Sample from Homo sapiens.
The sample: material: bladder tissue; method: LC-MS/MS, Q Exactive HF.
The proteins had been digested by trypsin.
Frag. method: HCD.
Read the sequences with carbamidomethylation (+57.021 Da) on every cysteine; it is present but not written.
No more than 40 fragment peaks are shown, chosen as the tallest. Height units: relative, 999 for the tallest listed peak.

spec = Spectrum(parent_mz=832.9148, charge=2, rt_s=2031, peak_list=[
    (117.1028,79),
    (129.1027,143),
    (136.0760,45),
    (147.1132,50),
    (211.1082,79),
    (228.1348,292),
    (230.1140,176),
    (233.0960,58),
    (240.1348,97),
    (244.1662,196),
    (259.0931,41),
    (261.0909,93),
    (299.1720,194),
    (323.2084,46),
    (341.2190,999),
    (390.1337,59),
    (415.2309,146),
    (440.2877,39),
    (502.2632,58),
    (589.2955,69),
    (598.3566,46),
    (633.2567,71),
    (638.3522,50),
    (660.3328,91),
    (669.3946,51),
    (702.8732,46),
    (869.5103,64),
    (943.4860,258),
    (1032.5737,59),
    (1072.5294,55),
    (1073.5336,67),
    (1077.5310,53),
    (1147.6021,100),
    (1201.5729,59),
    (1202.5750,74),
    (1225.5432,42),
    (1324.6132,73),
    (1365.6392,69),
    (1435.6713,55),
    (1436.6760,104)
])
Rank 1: MEEKDYTVTQVPPK
Est. probability: 99%
Modifications: none
Chemical formula: C73H117N17O25S
Calculated mass: 1663.8127 Da
Explained intensity: 63%
Backbone bonds with an ion: 10 of 13
Order not shown by the fragments: M1-E2, T7-V8, T9-Q10
Assignments: y1 147.1132, y2 244.1662, y3 341.2190, y4 440.2877, y6 669.3946, y8 869.5103, y9 1032.5737, y10 1147.6021, y11++ 638.3522, y12++ 702.8732, b2 261.0909, b3 390.1337, b5 633.2567, b10 1225.5432, b11 1324.6132, y1-H2O 129.1027, y3-H2O 323.2084, a2 233.0960, QV internal 228.1348, TQ internal 230.1140, EE internal 259.0931, imm Y 136.0760